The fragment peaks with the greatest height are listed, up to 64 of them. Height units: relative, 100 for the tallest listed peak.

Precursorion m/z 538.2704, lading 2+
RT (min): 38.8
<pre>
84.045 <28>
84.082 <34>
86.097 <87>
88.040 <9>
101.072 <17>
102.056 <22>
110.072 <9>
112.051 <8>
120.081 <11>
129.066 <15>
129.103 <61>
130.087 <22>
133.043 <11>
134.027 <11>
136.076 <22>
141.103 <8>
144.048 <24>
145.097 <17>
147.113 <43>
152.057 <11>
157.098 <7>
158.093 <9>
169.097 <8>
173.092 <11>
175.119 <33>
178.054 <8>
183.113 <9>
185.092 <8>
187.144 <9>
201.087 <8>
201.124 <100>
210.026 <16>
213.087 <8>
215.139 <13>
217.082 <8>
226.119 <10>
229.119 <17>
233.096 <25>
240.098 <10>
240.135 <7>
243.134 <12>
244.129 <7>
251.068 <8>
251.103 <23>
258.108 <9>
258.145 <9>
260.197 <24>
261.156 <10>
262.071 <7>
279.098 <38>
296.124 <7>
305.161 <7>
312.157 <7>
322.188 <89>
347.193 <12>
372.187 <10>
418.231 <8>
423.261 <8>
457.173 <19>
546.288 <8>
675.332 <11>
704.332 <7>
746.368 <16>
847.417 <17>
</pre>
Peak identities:
- y1 +K, 147.113
- y3 +AE, 347.193
- y4 +A, 418.231
- y5 +Q, 546.288
- y6 +E, 675.332
- y7 +A, 746.368
- y8 +T, 847.417
- b2 +DL, 229.119
- y1-H2O, 129.103
- y1-NH3, 130.087
- y2-H2O, 258.145
- b3-H2O, 312.157
- a1, 88.040
- a2, 201.124
- imm. E-H2O, 84.045
- imm. K-NH3, 84.082
- imm. L/I, 86.097
- imm. Q, 101.072
- imm. E, 102.056
Putative peptide: DLTAEQAAEK
P(correct): 99%
Modifications: none | Calculated monoisotopic mass: 1074.5193 Da | Mass error: +6.4 ppm | Precursor neutral mass: 1074.526 Da | Residues whose order the peaks leave open: D1-L2, A8-E9

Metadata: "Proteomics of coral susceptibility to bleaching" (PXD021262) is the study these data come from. Conditions of this sample: organism: Montipora capitata; material: coral tissue and skeletal matrix. The enzyme used for digestion was trypsin. For these measurements the instrument was Q Exactive and fragmentation was done by HCD.